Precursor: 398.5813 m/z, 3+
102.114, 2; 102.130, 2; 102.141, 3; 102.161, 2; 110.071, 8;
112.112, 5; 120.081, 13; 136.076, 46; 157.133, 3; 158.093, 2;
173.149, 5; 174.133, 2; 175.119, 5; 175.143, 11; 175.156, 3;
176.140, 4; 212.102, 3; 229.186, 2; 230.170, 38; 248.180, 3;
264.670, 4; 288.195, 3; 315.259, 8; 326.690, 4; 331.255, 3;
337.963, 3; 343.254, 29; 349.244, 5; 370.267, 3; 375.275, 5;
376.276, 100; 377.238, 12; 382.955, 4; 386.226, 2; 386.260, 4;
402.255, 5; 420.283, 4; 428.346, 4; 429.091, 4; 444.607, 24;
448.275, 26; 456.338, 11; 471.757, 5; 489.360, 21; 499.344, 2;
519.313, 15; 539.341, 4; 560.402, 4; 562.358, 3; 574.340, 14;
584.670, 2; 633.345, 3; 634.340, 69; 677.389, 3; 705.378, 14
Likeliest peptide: (tmt)-FAADAIK(tmt)
Chance of being right: 0.99
PTMs: a TMT 6/10/11-plex tag on the N-terminus and a TMT 6/10/11-plex tag on K7
Error: -0.1 ppm
Explained intensity: 54%
Bond coverage: 6 of 6
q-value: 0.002
Protein match: Transaldolase (Taldo1, Q9EQS0)
Taxon: Rattus norvegicus
Peak annotations:
102.114, 2 "?"; 102.130, 2 "?"; 102.141, 3 "?"; 102.161, 2 "?"; 110.071, 8 "?";
112.112, 5 "?"; 120.081, 13 "imm F"; 136.076, 46 "?"; 157.133, 3 "?"; 158.093, 2 "?";
173.149, 5 "?"; 174.133, 2 "?"; 175.119, 5 "?"; 175.143, 11 "?"; 175.156, 3 "?";
176.140, 4 "?"; 212.102, 3 "?"; 229.186, 2 "?"; 230.170, 38 "cleaved tag"; 248.180, 3 "?";
264.670, 4 "?"; 288.195, 3 "?"; 315.259, 8 "?"; 326.690, 4 "?"; 331.255, 3 "?";
337.963, 3 "?"; 343.254, 29 "?"; 349.244, 5 "a1"; 370.267, 3 "?"; 375.275, 5 "?";
376.276, 100 "y1"; 377.238, 12 "b1"; 382.955, 4 "?"; 386.226, 2 "?"; 386.260, 4 "?";
402.255, 5 "?"; 420.283, 4 "a2"; 428.346, 4 "?"; 429.091, 4 "?"; 444.607, 24 "?";
448.275, 26 "b2"; 456.338, 11 "?"; 471.757, 5 "?"; 489.360, 21 "y2"; 499.344, 2 "?";
519.313, 15 "b3"; 539.341, 4 "?"; 560.402, 4 "y3"; 562.358, 3 "?"; 574.340, 14 "?";
584.670, 2 "?"; 633.345, 3 "?"; 634.340, 69 "b4"; 677.389, 3 "?"; 705.378, 14 "b5"

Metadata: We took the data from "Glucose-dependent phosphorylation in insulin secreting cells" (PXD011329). Source species: Rattus norvegicus. Sample conditions: strain: INS-1E; material: cell lysate; medium: Krebs-Ringer bicarbonate HEPES buffer; multiplexed conditions: high glucose 16.7 mM and low glucose 2.5 mM at 5, 30 and 60 min. The peptides come from proteins digested with trypsin. Mass spectrometer: LTQ Orbitrap Elite.